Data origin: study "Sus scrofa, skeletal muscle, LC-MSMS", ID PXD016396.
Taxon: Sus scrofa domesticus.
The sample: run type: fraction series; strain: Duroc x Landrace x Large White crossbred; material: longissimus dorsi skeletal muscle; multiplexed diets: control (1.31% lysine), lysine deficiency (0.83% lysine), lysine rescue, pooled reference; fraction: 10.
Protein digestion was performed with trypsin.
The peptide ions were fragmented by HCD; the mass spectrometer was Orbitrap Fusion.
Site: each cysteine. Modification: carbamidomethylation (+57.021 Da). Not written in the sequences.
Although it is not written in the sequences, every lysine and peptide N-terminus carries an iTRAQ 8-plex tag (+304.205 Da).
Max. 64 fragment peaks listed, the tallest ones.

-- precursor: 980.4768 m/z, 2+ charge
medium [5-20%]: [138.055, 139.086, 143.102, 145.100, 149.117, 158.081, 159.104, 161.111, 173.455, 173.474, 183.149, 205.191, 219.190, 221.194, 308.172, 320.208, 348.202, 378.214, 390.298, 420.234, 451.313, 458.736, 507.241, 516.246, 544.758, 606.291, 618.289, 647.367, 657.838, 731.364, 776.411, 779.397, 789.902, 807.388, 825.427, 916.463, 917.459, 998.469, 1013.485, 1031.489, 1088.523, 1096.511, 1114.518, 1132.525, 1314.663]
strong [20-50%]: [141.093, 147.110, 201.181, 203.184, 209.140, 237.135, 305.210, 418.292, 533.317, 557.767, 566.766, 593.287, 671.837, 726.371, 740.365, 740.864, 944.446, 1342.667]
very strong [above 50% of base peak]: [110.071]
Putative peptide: LDNCHSTPLHVAEY
Confidence: 99%
Calculated monoisotopic mass: 1958.9463 Da | Mass error: -3.7 ppm | Cleavages seen: 12 of 13 | Measured neutral mass: 1958.939 Da
Peak identities: 110.071 (imm(H)); 533.317 (b_2); 418.292 (b_1); 671.837 (b_9^2+); 557.767 (b_7-H2O^2+); 740.864 (b_10^2+ 13C); 740.365 (b_10^2+); 944.446 (b_5); 237.135 (int. HV); 209.140 (int. HV-CO); 305.210 (tag ion); 1342.667 (b_9); 566.766 (b_7^2+); 1114.518 (b_7-H2O); 1132.525 (b_7); 348.202 (int. PLH); 807.388 (b_4); 647.367 (b_3); 606.291 (b_8-H2O^2+); 1031.489 (b_6); 789.902 (b_11^2+); 1314.663 (a_9); 998.469 (y_9-H2O); 1013.485 (b_6-H2O); 731.364 (y_6); 390.298 (a_1); 779.397 (a_4); 825.427 (b_12^2+); 308.172 (int. HVA); 618.289 (y_5)